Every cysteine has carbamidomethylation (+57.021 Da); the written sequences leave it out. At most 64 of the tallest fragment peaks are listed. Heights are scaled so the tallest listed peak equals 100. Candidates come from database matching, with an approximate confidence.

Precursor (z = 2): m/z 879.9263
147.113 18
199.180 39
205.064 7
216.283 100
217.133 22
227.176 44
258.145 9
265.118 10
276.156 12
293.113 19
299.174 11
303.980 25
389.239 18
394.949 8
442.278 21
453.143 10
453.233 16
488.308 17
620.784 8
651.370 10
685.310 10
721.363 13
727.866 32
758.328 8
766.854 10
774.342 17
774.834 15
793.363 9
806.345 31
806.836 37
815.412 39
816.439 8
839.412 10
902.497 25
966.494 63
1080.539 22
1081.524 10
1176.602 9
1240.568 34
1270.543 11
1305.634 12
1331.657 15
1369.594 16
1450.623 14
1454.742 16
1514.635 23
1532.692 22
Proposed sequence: LLYECNPM(+15.99)AYVIEK
Chance of being right: 0.99
Molecular formula: C79H123N17O24S2; Theoretical neutral mass: 1757.8368 Da; Error: +0.7 ppm; Explained intensity: 40%; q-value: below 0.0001; Residues whose order the peaks leave open: P7-A9
Peak labels:
- y1, 147.113
- a2, 199.180
- b2, 227.176
- y2-18, 258.145
- y2, 276.156
- y3, 389.239
- internal YEC, 453.143
- y4, 488.308
- y10(2+), 620.784
- y5, 651.370
- y11(2+), 685.310
- y12-17(2+), 758.328
- b6, 793.363
- y8-64, 902.497
- y8, 966.494
- y9, 1080.539
- y10, 1240.568
- y12, 1532.692

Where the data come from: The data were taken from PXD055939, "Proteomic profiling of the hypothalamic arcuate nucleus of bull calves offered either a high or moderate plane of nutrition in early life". The sample derives from Bos taurus. The study asks how a high versus moderate plane of nutrition from 2 to 12 weeks of age affects the proteome of the hypothalamic arcuate nucleus in dairy bull calves, in the context of earlier reproductive development. Arcuate nucleus tissue was collected at 12 weeks of age from calves in both diet groups and analysed by label-free proteomics, alongside miRNA and mRNA sequencing. Sample details: material: hypothalamic arcuate nucleus. The peptides result from digestion with trypsin. Acquired on Q Exactive HF with HCD.